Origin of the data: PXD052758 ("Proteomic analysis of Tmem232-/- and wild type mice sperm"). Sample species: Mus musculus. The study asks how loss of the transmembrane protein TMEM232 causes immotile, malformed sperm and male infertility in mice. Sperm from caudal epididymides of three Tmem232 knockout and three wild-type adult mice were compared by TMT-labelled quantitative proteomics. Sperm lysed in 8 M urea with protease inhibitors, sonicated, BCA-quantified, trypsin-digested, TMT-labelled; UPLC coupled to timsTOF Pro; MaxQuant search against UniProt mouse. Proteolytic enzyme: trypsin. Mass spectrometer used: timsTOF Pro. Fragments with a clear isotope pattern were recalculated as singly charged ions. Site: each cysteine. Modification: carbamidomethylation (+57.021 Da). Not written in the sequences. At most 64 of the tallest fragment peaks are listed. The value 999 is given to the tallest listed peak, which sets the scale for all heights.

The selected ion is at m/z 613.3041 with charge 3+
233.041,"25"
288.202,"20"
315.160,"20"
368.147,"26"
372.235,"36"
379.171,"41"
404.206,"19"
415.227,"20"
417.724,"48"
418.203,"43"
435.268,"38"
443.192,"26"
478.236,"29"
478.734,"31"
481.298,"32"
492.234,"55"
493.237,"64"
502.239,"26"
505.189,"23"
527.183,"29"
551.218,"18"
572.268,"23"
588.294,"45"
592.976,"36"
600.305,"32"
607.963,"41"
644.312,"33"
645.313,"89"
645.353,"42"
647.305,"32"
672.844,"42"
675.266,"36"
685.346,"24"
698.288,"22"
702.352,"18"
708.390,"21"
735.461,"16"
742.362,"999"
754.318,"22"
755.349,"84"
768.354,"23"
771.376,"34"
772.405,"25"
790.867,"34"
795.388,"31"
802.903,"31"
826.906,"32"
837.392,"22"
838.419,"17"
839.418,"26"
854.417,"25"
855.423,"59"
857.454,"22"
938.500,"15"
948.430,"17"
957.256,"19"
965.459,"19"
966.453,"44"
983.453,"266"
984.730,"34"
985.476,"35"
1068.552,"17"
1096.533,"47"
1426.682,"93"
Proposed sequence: KTHLCDVEIPGQGPMR
Reliability: strong, 90%
Alternative assignments: nothing close
Theoretical neutral mass: 1836.8975 Da | Precursor error: -3.8 ppm | Cleavages seen: 7 of 15 | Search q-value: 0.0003 | Observed mass: 1836.890 Da
Labelled peaks: y5 588.294; y6 645.313; y7 742.362; y15++ 855.423; b6 755.349; b7 854.417; b8 983.453; b8++ 492.234; b9 1096.533; y8-NH3 838.419; b7-NH3 837.392; b8-H2O 965.459; b8-NH3 966.453; a9 1068.552